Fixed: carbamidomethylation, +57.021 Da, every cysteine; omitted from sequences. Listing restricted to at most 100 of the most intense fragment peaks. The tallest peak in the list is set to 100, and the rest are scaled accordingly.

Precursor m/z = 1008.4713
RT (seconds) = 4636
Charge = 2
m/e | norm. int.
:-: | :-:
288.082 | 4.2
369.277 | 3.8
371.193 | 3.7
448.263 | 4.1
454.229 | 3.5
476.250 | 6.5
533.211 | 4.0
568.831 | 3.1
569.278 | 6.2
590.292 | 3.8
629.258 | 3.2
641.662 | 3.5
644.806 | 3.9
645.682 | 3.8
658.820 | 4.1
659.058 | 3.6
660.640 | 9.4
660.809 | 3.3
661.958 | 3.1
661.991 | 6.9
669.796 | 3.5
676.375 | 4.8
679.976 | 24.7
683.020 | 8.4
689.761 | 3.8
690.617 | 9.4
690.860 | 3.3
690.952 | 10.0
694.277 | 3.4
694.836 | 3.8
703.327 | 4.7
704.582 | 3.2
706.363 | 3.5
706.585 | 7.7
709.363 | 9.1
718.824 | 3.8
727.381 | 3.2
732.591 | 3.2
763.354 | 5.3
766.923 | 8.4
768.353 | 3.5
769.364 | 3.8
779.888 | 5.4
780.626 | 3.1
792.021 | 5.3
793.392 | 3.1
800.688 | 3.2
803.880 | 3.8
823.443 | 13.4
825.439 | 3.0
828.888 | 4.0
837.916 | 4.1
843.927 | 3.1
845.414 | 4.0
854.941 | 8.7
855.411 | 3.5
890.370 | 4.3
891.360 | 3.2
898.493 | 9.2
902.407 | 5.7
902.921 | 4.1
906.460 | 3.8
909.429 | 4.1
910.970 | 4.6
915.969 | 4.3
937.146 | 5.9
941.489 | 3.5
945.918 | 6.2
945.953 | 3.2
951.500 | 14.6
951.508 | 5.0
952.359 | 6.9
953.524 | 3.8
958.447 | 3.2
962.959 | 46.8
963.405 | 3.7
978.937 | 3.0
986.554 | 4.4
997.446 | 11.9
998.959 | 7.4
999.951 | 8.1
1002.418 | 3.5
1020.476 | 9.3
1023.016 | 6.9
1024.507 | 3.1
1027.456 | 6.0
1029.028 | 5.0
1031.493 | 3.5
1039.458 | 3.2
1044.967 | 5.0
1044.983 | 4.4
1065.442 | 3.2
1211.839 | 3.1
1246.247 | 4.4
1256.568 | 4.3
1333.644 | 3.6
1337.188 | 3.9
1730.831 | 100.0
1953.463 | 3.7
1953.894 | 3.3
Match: FSNDTEEEIQFLDGMLK
Confidence in the match: strong
Modifications: none
Elemental formula: C88H134N20O32S
Precursor error: +4.3 ppm
Share of listed intensity explained: 10%
Protein match: Formate--tetrahydrofolate ligase (fhs, A0A1R4A7E4)
Organism: Cuniculiplasma divulgatum
Order not shown by the fragments: F1-E6, L12-D13, G14-K17
Identified fragments:
| m/z | ion |
|---|---|
| 951.50 | y8+ |
| 823.44 | y7+ |
| 999.95 | precursor-NH3++ |
| 952.36 | b8+ |
| 476.25 | y8++ |
| 676.38 | y6+ |
| 448.26 | y4+ |
| 694.28 | b6+ |
| 1065.44 | b9+ |

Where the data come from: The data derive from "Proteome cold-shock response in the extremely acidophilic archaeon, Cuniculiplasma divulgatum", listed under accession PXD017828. Species of origin: Cuniculiplasma divulgatum. Conditions of this sample: strain: S5 (JCM 30642T); material: cells; medium: modified DSMZ medium 88. The protein sample was treated with trypsin for digestion.